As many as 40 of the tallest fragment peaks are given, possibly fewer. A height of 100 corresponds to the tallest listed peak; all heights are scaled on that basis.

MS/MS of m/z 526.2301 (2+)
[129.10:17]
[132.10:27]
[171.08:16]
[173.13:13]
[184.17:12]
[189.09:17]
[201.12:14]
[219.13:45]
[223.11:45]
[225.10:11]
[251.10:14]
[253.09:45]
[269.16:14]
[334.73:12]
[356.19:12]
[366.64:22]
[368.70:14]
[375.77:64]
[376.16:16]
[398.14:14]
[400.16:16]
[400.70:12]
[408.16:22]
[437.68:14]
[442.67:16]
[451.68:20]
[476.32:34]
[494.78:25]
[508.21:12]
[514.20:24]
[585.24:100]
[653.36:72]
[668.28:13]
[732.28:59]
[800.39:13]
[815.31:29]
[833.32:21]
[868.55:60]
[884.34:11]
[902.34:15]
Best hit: DHFNAM(+15.99)TSL
Confidence: 99%
Modified residues: oxidation on M6
Chemical formula: C44H66N12O16S
Monoisotopic mass: 1050.4440 Da
Explained intensity: 50%
Bond coverage: 7 of 8
Organism: Homo sapiens
Labelled peaks:
ion	m/z
y1	132.10
y2	219.13
b2	253.09
b3	400.16
b4	514.20
b5	585.24
b6	732.28
b6^2	366.64
b7	833.32
y2-18	201.12
b6-64	668.28
b7-18	815.31
b7-18^2	408.16
b8-18	902.34
b8-18^2	451.68
a2	225.10
internal-TS-18	171.08
internal-TS	189.09
Probably mixed in: SYM(+15.99)PTVSHL (2+, m/z 525.75): b2 251.10, y2 269.16, y3 356.19, b3 398.14, y6 653.36, y7 800.39

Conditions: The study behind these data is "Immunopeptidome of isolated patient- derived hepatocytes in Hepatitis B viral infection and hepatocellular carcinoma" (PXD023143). Biological source: Homo sapiens. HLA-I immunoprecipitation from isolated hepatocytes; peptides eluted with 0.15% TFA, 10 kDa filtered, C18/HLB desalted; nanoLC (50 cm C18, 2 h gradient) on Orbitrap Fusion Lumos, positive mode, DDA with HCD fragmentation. The spectra come from peptides that were not subjected to protease digestion. Instrument used: Orbitrap Fusion Lumos. Fragmentation used: HCD.